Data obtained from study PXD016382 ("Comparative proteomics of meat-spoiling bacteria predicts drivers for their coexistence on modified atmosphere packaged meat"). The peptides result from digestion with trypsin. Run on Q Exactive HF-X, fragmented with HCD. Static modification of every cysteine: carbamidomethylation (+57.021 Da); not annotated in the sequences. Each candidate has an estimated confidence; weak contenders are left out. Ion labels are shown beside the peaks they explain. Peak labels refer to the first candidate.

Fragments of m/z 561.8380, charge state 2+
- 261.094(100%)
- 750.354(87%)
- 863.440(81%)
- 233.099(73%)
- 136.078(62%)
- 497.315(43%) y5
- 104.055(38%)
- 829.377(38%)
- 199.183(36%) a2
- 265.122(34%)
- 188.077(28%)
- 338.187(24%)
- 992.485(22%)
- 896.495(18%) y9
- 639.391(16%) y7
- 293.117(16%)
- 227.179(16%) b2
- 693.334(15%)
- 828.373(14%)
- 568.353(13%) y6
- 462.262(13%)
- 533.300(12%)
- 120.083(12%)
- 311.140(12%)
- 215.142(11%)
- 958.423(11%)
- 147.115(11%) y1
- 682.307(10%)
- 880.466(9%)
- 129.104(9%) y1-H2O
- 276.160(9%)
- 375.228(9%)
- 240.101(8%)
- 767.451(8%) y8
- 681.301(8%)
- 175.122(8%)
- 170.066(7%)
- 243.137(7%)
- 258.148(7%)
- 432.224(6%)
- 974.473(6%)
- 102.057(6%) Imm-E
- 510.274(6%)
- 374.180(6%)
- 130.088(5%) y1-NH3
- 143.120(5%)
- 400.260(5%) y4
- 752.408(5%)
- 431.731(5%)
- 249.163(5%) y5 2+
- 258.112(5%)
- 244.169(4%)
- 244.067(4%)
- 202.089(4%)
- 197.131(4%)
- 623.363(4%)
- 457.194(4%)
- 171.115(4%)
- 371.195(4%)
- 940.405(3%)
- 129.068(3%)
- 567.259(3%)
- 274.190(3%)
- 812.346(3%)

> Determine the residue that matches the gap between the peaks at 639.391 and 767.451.
The residue matching the gap of 128.060 is glutamine (Q), residue mass 128.059.

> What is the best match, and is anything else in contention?
* LIEQAAPPGVK (very high)
Likely interfering peptide: MEIGCASVEK/2 at m/z 562.27, with 261.094 b2 | 276.160 y2 | 374.180 b3 | 375.228 y3 | 462.262 y4 | 533.300 y5 | 693.334 y6 | 750.354 y7 | 863.440 y8 | 992.485 y9